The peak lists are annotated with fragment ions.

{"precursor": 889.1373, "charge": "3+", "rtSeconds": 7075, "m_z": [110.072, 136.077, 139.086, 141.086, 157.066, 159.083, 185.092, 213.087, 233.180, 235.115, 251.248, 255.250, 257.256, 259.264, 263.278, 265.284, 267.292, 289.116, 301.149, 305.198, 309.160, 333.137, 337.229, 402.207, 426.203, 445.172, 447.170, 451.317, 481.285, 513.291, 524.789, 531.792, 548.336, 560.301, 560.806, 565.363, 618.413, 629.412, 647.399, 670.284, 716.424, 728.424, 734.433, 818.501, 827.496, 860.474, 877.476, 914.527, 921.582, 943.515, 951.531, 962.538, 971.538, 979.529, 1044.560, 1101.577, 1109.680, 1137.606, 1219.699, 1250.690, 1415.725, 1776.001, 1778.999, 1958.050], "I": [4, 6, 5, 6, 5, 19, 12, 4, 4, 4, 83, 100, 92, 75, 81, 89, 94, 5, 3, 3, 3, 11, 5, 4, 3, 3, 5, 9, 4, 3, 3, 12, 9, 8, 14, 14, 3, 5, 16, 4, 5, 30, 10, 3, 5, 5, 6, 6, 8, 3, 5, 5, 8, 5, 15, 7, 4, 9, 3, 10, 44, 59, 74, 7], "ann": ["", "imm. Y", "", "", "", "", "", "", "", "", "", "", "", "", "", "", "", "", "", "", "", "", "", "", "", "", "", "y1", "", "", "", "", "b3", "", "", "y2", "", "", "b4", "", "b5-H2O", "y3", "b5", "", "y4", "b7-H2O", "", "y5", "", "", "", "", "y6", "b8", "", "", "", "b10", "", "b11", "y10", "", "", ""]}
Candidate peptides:
1. (tmtpro)-GVSVSSGTTGLPDMTGSVYNK(tmtpro) (prob. 99%)
Modifications: a TMTpro tag on the N-terminus and a TMTpro tag on K21 | Error: -0.9 ppm | Matched intensity: 16% | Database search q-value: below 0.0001 | Measured neutral mass: 2664.390 Da

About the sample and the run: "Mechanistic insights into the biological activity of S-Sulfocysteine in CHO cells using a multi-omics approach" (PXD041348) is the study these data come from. Sampled organism(s): Cricetulus griseus. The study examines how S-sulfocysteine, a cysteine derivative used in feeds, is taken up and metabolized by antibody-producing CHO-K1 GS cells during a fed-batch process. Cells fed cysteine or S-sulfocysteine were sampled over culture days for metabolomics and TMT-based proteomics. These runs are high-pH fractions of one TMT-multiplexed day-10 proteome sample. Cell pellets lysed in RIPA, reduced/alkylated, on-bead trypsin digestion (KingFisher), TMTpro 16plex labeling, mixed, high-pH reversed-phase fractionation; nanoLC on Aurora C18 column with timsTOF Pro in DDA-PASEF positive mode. Recorded for this sample: run type: fraction series; strain: CHO-K1 GS; material: cells; extract: tryptic peptides, high pH reversed-phase fraction; fraction: fraction 3. Protease: trypsin. The instrument was timsTOF Pro.